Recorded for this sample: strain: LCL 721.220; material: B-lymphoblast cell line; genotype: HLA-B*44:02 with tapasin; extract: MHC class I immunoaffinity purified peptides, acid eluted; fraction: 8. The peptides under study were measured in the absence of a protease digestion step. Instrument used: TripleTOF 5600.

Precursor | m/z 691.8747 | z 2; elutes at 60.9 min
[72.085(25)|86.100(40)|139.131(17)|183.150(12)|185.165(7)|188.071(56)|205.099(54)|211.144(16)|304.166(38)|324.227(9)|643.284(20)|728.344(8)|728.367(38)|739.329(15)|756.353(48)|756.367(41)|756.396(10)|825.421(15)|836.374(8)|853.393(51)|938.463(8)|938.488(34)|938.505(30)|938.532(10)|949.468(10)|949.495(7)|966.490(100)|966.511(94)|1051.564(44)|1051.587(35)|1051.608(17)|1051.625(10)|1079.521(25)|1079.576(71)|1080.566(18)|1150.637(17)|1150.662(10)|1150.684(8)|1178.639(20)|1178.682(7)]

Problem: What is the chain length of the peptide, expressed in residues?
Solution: The peptide has 11 residues.

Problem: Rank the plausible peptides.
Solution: NERENLPLIVW
Reliability: confident
Alternatives: none

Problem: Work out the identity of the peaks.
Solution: internal-LP-CO (183.150), y1 (205.099), internal-LP (211.144), y2 (304.166), internal-LPL (324.227), b5 (643.284), a6 (728.367), b6-NH3 (739.329), b6 (756.367), b7-NH3 (836.374), a8 (938.505), b8-NH3 (949.468), b8 (966.490), y8-NH3 (966.511), a9 (1051.587), b9 (1079.576), a10 (1150.662), b10 (1178.639)

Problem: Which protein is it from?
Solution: Dolichol-phosphate mannosyltransferase subunit 1 (DPM1, O60762), residues 35 to 45.

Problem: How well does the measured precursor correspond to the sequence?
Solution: Referenced to the computed m/z of 691.8750, the error is -0.4 ppm.

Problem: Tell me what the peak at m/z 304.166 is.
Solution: The peak at m/z 304.166 belongs to y2, i.e. the last 2 residues (VW), charge 1+.

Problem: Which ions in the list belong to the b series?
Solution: b5, b6, b8, b9 and b10.